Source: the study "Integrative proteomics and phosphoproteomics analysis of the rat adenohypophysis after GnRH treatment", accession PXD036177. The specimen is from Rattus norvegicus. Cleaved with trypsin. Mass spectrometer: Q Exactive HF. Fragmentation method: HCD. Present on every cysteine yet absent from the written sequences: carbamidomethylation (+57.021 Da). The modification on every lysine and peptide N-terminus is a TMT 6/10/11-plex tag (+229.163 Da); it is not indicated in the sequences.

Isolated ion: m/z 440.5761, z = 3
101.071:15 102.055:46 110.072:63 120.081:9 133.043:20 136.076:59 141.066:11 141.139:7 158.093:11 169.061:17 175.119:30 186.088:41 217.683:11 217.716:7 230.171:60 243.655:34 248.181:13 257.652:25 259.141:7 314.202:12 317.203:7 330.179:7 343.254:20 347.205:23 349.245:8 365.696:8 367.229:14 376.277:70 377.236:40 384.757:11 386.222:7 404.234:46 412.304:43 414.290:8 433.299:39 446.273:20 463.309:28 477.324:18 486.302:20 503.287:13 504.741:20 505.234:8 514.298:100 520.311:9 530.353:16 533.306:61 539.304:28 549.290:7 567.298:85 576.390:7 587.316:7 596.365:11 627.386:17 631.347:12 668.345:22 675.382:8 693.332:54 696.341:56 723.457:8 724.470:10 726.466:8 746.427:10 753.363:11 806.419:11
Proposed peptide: FHLCSVATR
Chance of being right: 0.99
Modifications: only the fixed ones
Chemical formula: C55[13C]4H95N16[15N]O15S
Error: +3.5 ppm
Precursor neutral mass: 1318.706 Da
Order not fixed by the main ion series: A7-T8
Marked peaks:
101.071 15 ?
102.055 46 ?
110.072 63 immonium H
120.081 9 immonium F
133.043 20 immonium C(cam)
136.076 59 ?
141.066 11 ?
141.139 7 ?
158.093 11 y1-NH3
169.061 17 ?
175.119 30 y1
186.088 41 ?
217.683 11 ?
217.716 7 ?
230.171 60 cleaved tag
243.655 34 ?
248.181 13 ?
257.652 25 b2(2+)
259.141 7 y2-NH3
314.202 12 ?
317.203 7 ?
330.179 7 y3-NH3
343.254 20 ?
347.205 23 y3
349.245 8 a1
365.696 8 ?
367.229 14 ?
376.277 70 ?
377.236 40 b1
384.757 11 ?
386.222 7 ?
404.234 46 ?
412.304 43 ?
414.290 8 ?
433.299 39 ?
446.273 20 y4
463.309 28 ?
477.324 18 ?
486.302 20 a2
503.287 13 ?
504.741 20 ?
505.234 8 ?
514.298 100 b2
520.311 9 ?
530.353 16 ?
533.306 61 y5
539.304 28 ?
549.290 7 ?
567.298 85 ?
576.390 7 ?
587.316 7 ?
596.365 11 ?
627.386 17 b3
631.347 12 ?
668.345 22 ?
675.382 8 ?
693.332 54 y6
696.341 56 ?
723.457 8 ?
724.470 10 ?
726.466 8 ?
746.427 10 ?
753.363 11 ?
806.419 11 y7